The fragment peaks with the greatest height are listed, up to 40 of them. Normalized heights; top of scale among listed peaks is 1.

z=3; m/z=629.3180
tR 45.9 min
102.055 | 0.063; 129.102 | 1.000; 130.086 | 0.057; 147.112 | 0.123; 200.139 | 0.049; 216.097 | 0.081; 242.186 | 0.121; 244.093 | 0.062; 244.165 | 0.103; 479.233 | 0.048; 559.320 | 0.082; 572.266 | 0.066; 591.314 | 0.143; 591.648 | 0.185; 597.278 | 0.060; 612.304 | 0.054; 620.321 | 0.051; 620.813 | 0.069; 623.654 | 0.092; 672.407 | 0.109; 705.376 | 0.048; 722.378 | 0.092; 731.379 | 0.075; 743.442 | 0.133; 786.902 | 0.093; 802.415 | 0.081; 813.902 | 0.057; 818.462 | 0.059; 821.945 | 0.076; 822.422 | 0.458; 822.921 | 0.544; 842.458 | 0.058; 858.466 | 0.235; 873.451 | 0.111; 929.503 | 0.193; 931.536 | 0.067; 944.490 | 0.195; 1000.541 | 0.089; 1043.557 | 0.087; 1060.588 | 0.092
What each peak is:
147.11  y1 +K
559.32  y5
672.41  y6 +L
743.44  y7 +A
858.47  y8 +D
929.50  y9 +A
1000.54  y10 +A
821.95  y15²⁺
591.31  y16³⁺ +E
244.09  b2 +NE
479.23  b8²⁺
572.27  b10²⁺ +AD
129.10  y1-H2O
130.09  y1-NH3
620.32  y12-H2O²⁺
620.81  y12-NH3²⁺
612.30  b5-NH3
216.10  a2
623.65  p-NH3³⁺
102.06  imm. E
591.65  y16³⁺ 13C
Best hit: NEKKEQEAADALNNAIK, 90%
Theoretical neutral mass: 1884.9541 Da | Error: -11.6 ppm | Intensity explained: 55% | Cleavages seen: 9 of 16 | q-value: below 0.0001 | Precursor neutral mass: 1884.932 Da
Looks chimeric with: LKAESEALVAAANKEQGR (3+, m/z 629.01): b2 242.19, y6 731.38, y7 802.42, b8 842.46, y8 873.45, y9 944.49, y10 1043.56

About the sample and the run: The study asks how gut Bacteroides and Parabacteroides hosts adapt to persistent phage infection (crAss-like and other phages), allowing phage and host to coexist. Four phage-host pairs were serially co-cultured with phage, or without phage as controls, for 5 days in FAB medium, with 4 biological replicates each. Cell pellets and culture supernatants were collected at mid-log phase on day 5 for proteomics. Proteins were digested with trypsin. MS instrument: Orbitrap Exploris 480 | fragmentation: HCD.